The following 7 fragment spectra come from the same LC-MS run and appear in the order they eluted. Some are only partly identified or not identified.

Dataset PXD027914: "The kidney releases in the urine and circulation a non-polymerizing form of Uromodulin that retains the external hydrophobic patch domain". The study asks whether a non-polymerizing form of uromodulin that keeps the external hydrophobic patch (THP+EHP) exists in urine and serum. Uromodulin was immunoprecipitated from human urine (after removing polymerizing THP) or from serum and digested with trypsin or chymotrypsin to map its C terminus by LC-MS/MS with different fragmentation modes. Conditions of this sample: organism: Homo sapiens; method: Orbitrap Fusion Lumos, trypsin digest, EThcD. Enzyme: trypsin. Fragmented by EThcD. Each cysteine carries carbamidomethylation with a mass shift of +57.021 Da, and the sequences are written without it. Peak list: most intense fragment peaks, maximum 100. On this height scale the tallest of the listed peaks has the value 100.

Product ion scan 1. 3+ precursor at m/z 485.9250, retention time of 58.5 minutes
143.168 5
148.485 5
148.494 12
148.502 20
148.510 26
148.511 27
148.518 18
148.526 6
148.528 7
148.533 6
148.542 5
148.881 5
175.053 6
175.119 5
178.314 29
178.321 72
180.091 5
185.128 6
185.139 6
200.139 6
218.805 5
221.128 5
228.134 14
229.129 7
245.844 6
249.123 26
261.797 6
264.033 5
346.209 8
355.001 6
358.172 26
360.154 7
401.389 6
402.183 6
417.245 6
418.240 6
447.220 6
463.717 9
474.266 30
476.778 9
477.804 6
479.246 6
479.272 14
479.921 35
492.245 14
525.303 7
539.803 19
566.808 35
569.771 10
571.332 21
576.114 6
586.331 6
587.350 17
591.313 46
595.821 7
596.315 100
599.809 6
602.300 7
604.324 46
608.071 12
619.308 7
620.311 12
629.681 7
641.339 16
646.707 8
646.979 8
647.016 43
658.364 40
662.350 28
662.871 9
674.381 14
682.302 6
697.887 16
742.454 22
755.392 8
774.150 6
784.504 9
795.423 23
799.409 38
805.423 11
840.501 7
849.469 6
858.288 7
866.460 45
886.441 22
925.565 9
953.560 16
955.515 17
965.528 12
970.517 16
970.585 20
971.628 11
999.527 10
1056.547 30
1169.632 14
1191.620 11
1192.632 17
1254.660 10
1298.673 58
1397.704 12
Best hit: FTEPVAHSLGLER
Assignment confidence: very strong
Modified residues: none | Stretches of unproven order: F1-T2
Identified fragments: {"y1": 175.12, "a2": 221.13, "b2": 249.12, "b3-H2O": 360.15, "y3": 417.25, "y4": 474.27, "parent-H2O+++": 479.92, "c4": 492.25, "y10++": 539.80, "z5": 571.33, "y5": 587.35, "c5": 591.31, "z11++": 596.32, "y11++": 604.32, "z6": 658.36, "c6": 662.35, "y6": 674.38, "z7": 795.42, "c7": 799.41, "z8": 866.46, "c8": 886.44, "z9": 965.53, "c9": 999.53, "c10": 1056.55, "c11": 1169.63, "z11": 1191.62, "z11+H": 1192.63, "c12": 1298.67}

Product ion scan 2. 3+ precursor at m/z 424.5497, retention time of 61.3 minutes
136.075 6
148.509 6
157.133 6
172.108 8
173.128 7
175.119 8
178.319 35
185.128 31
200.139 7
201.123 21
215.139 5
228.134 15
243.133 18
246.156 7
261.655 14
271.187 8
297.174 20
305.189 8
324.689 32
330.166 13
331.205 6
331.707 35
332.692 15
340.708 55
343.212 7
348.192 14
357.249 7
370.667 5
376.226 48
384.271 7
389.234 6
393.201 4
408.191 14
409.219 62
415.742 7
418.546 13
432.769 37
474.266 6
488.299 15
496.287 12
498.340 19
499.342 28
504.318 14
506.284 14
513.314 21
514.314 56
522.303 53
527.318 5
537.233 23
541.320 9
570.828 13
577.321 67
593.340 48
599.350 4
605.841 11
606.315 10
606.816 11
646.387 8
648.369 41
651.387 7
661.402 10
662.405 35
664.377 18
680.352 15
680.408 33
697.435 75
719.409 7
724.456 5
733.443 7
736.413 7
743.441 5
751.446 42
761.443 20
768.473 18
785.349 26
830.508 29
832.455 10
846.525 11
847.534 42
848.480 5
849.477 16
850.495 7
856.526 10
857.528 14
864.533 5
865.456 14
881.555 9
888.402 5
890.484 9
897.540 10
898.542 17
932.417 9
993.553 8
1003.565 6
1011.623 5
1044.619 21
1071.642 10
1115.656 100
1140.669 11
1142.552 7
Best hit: DM[Oxidation]KETFFLPK
Assignment confidence: strong
Modified residues: oxidation on M2 | Stretches of unproven order: D1-M2, L8-P9
Identified fragments: {"y3": 357.25, "c3": 408.19, "parent-H2O+++": 418.55, "z4": 488.30, "y8-H2O++": 496.29, "y4": 504.32, "c4": 537.23, "y5": 651.39, "z6": 736.41, "c6": 785.35, "z7": 865.46, "c7": 932.42, "z8": 993.55, "c9": 1142.55}

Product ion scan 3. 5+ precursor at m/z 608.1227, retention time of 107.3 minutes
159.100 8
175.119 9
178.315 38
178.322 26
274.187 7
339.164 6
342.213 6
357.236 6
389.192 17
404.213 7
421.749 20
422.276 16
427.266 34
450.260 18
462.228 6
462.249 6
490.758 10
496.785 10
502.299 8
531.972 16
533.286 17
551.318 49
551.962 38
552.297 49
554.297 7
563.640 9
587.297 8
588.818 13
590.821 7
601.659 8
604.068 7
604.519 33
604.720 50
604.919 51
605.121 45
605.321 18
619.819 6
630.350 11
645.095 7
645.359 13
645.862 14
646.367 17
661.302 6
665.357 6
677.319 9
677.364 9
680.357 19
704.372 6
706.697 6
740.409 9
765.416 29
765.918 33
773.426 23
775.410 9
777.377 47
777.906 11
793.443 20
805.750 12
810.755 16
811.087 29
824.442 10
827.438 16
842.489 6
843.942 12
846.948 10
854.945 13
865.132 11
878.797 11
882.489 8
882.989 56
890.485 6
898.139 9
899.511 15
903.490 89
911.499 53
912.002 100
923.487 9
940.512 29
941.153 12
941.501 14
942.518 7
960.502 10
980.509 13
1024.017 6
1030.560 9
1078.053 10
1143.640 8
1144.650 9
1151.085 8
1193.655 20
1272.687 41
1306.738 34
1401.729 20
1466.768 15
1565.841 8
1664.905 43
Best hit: VTEGRPHVVDMIKNDEVTLIINTTEGR
Assignment confidence: very strong
Modified residues: none | Stretches of unproven order: V1-G4, R5-V9, N14-D15, E16-L19, N22-T23, T24-E25
Identified fragments: {"z1": 159.10, "y1": 175.12, "y6++": 339.16, "c4": 404.21, "y4": 462.23, "c9++": 496.79, "c10++": 554.30, "parent-H2O^5": 604.52, "parent-NH3^5": 604.72, "parent-NH3^5 13C": 604.92, "parent-NH3^5 13C2": 605.12, "parent-NH3^5 13C3": 605.32, "c11++": 619.82, "z6": 661.30, "z12++": 665.36, "y6": 677.32, "c13++": 740.41, "z15++": 843.94, "c15++": 854.95, "z23+++": 878.80, "y8": 903.49, "c25+++": 941.50}

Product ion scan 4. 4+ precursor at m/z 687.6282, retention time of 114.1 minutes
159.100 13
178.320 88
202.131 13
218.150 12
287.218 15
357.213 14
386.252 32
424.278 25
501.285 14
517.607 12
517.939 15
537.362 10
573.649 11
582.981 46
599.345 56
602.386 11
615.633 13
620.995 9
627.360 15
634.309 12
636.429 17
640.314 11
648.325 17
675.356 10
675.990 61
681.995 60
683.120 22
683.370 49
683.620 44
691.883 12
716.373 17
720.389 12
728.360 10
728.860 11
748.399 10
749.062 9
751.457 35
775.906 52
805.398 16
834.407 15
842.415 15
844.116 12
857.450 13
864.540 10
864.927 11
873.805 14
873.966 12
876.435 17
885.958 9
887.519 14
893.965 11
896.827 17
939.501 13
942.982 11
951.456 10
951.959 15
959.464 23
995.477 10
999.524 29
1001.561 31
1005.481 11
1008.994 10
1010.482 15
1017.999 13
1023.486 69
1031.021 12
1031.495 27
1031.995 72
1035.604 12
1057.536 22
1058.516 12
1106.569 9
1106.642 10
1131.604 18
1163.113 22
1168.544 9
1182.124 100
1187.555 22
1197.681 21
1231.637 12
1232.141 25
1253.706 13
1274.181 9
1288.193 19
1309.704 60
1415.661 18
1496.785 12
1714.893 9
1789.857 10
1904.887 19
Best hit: RLHLVDLNGAFEGQPVNGEVVTAIAK
Assignment confidence: very strong
Modified residues: none | Stretches of unproven order: P15-V16, G18-V20, A23-I24, A25-K26
Identified fragments: {"z2": 202.13, "y2": 218.15, "c2": 287.22, "int(TAIA)": 357.21, "z4": 386.25, "c3": 424.28, "y10++": 501.29, "b14+++": 517.61, "b14+++ 13C": 517.94, "c4": 537.36, "b16+++": 582.98, "y12++": 599.35, "y6": 602.39, "b17+++": 621.00, "c11++": 627.36, "c5": 636.43, "parent-H2O++++": 683.12, "b12++": 683.37, "y14++": 691.88, "c13++": 720.39, "z15++": 748.40, "b21+++": 749.06, "c6": 751.46, "b14++": 775.91, "b24+++": 844.12, "z17++": 857.45, "c7": 864.54, "b16++": 873.97, "z18++": 885.96, "y9": 887.52, "y18++": 893.97, "c17++": 939.50, "z19++": 942.98, "z20++": 999.52, "y10": 1001.56, "c9": 1035.60, "z22++": 1106.57, "c10": 1106.64, "c21++": 1131.60, "z23++": 1163.11, "c22++": 1182.12, "y12": 1197.68, "z24++": 1231.64, "z24++ 13C": 1232.14, "c11": 1253.71, "c24++": 1274.18, "z25++": 1288.19, "z15+H": 1496.79, "z17+H": 1714.89}

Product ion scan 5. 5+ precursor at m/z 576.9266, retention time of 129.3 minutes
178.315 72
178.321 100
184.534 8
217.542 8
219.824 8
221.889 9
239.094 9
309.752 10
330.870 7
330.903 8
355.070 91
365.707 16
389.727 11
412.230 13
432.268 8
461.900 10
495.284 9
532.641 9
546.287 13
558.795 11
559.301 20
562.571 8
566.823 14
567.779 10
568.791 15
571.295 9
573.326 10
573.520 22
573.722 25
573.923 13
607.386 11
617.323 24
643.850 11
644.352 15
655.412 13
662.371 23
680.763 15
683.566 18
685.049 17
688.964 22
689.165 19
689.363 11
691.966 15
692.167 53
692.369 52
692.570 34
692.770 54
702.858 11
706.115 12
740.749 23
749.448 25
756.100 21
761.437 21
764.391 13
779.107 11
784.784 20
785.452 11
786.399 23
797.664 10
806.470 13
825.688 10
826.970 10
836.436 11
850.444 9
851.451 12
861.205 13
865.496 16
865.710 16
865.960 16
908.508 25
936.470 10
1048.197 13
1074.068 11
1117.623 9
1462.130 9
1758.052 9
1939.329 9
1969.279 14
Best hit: SIGHHLKPVLIVADNGLTEGVLAELER
Assignment confidence: strong
Modified residues: none | Stretches of unproven order: S1-H4, H5-L6, K7-V12, A13-D14, G16-L17, T18-V21, E24-L25
Identified fragments: {"y6++": 365.71, "c4": 412.23, "b12+++": 432.27, "y4": 546.29, "y10++": 558.80, "parent-H2O^5": 573.33, "parent-NH3^5": 573.52, "parent-NH3^5 13C": 573.72, "parent-NH3^5 13C2": 573.92, "y5": 617.32, "y12++": 643.85, "y12++ 13C": 644.35, "c6": 662.37, "z21+++": 740.75, "c14++": 749.45, "b23+++": 779.11, "c23+++": 784.78, "c15++": 806.47, "c25+++": 865.50, "c26+++": 908.51}

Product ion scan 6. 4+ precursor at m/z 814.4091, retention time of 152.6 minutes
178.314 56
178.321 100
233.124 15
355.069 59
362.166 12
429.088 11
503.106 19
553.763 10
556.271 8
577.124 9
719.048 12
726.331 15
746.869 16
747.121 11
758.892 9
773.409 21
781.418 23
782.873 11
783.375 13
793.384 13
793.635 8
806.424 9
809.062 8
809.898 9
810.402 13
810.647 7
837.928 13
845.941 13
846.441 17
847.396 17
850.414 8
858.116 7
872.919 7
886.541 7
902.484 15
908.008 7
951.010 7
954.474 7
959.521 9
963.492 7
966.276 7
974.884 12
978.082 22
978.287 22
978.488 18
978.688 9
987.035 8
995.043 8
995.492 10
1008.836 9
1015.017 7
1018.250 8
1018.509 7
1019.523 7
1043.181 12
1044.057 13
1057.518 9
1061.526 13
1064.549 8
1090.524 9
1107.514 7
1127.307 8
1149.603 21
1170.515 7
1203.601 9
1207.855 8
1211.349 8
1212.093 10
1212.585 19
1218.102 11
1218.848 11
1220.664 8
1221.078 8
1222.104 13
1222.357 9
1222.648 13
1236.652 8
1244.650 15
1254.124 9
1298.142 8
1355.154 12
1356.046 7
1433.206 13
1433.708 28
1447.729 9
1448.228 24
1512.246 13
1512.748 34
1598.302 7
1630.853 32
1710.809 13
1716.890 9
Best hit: SQEEFFHTFNALLEGGQQVILTSDRYPK
Assignment confidence: strong
Modified residues: none | Stretches of unproven order: S1-Q2, E4-F9, N10-A11, G15-V19, S23-D24, Y26-K28
Identified fragments: {"c2": 233.12, "c3": 362.17, "b12++": 726.33, "z14++": 773.41, "y14++": 781.42, "b13++": 782.87, "b13++ 13C": 783.38, "parent-H2O++++": 809.90, "z15++": 837.93, "y15++": 845.94, "y15++ 13C": 846.44, "b14++": 847.40, "z7": 850.41, "y16++": 902.48, "z17++": 951.01, "z8": 963.49, "c19++": 1090.52, "c9": 1170.52, "c21++": 1203.60, "c22++": 1254.12, "c24++": 1355.15, "c25++": 1433.21, "c25++ 13C": 1433.71, "z25++": 1447.73, "z25++ 13C": 1448.23, "z26++": 1512.25, "z26++ 13C": 1512.75, "c14": 1710.81}

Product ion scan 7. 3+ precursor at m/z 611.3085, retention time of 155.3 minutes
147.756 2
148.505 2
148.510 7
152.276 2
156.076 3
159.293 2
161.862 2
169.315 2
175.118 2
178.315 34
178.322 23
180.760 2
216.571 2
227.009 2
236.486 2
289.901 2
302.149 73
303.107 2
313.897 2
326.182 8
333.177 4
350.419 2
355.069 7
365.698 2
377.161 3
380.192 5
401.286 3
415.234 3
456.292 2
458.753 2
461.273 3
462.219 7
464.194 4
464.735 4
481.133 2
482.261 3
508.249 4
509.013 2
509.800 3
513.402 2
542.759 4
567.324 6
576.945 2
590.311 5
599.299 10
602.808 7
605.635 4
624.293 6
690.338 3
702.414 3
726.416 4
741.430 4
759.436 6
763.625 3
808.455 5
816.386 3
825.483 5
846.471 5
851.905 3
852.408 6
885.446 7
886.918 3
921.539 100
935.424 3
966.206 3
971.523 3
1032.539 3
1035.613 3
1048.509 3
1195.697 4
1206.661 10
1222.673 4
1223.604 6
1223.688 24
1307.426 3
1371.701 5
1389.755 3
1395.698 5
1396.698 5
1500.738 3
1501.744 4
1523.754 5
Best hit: LSDEDIAAISSYIQGLH
Assignment confidence: weak
Lower-ranked matches: LSDEDIAALSSYIQGLH (weak)
Identified fragments (top candidate): {"y1": 156.08, "y3": 326.18, "c3": 333.18, "y6++": 365.70, "c4": 462.22, "y5": 567.32, "parent-NH3+++": 605.64, "z16++": 851.91, "z16++ 13C": 852.41, "z13": 1371.70, "c13": 1395.70, "c13 13C": 1396.70, "z14": 1500.74, "z14+H": 1501.74, "c14": 1523.75}